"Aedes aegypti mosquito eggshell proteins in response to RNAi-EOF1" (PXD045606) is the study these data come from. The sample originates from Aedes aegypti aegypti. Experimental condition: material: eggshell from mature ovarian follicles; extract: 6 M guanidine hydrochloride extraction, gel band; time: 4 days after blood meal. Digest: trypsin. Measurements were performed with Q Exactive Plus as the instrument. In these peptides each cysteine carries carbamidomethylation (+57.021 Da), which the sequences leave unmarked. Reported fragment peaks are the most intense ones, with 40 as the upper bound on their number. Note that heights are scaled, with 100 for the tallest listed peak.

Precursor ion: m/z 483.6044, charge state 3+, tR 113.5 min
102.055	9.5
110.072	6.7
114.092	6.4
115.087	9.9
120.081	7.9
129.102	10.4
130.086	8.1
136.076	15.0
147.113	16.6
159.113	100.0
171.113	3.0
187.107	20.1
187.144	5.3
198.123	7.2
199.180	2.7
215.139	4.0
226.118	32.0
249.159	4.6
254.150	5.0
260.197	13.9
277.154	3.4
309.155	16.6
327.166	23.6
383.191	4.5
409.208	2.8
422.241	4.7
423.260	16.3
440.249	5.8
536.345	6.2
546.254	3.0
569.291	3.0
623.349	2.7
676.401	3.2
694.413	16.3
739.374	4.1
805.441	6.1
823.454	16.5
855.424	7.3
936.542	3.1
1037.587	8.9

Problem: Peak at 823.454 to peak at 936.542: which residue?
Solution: The interval measures 113.088 and matches leucine or isoleucine (L/I), residue mass 113.084.

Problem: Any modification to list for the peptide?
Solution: No.

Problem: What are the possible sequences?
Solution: SVPQTLEGTLYLK
Reliability: very high

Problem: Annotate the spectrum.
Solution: a2 159.113, internal PQ 226.118, internal PQT 327.166, b2 187.107, y1 147.113, internal PQT-H2O 309.155, y7 823.454, y6 694.413, y3 423.260, Y immonium 136.076, y2 260.197, y1-H2O 129.102, E immonium 102.055, y9 1037.587, y1-NH3 130.086, internal PQ-CO 198.123, y4 536.345, y7-H2O 805.441, internal PQTL 440.249, internal TL-CO 187.144, internal LY-CO 249.159, internal TL 215.139, internal LY 277.154, y6-H2O 676.401, y8 936.542, internal PQTLE 569.291

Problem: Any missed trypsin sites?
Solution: Missed sites: 0.

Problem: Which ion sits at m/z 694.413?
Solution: m/z 694.413 represents y6, namely the last 6 residues (GTLYLK), charge 1+.

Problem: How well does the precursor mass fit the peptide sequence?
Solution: The error is -0.6 ppm relative to the theoretical m/z of 483.6047.

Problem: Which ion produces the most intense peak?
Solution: m/z 159.113 is assigned as a2, that is, the first 2 residues (SV), charge 1+, minus CO.